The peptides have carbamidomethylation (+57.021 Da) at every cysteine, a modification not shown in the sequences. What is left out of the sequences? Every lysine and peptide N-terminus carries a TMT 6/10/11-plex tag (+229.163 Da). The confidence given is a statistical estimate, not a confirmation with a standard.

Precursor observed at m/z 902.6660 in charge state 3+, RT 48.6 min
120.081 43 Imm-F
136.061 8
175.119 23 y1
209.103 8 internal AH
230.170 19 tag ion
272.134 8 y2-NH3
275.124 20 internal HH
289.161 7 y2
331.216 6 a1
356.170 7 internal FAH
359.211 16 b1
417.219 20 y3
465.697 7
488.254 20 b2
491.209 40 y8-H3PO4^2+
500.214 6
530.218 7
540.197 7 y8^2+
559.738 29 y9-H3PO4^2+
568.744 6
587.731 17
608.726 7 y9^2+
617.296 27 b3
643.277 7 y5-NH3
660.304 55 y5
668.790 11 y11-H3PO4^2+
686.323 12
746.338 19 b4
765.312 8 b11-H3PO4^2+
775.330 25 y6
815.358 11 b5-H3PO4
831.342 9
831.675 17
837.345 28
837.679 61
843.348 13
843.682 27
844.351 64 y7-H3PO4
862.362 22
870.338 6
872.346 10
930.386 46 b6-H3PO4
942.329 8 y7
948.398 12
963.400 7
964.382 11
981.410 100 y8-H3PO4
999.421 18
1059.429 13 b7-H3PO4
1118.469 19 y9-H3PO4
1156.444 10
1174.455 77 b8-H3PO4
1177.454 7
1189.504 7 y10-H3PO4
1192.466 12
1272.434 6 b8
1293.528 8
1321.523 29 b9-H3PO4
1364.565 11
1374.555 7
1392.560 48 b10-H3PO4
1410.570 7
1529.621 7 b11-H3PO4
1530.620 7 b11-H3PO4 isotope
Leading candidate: EEEES(ph)DEDFAHHS(ph)DNEQNR
Est. probability: 99%
PTMs: phosphorylation on S5 and phosphorylation on S13
Elemental formula: C99[13C]4H151N30[15N]O51P2
Precursor mass error: +0.2 ppm
From protein: WASH complex subunit 2A (WASHC2A, Q641Q2)
Protein positions: 226-244
Taxon: Homo sapiens
Measured neutral mass: 2704.976 Da
Order not fixed by the main ion series: S5-D8, F9-A10, N15-E16

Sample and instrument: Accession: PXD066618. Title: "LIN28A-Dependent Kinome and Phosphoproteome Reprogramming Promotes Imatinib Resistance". The sample was prepared from Homo sapiens. SP3 cleanup, LysC/trypsin digestion, TMT-11plex labelling with pervanadate-treated pTyr booster channel; SH2-superbinder pTyr enrichment then Ti4+-IMAC pSer/pThr enrichment; high-pH reversed-phase fractionation; nanoLC C18 on a Q Exactive Plus in DDA mode. Conditions of this sample: material: cells; medium: IMDM with GlutaMAX and 10% fetal bovine serum; extract: pSer/pThr phosphopeptides (Ti4+-IMAC). Enzymatic digestion was performed using trypsin. Instrument used: Q Exactive Plus. Fragmentation used: HCD.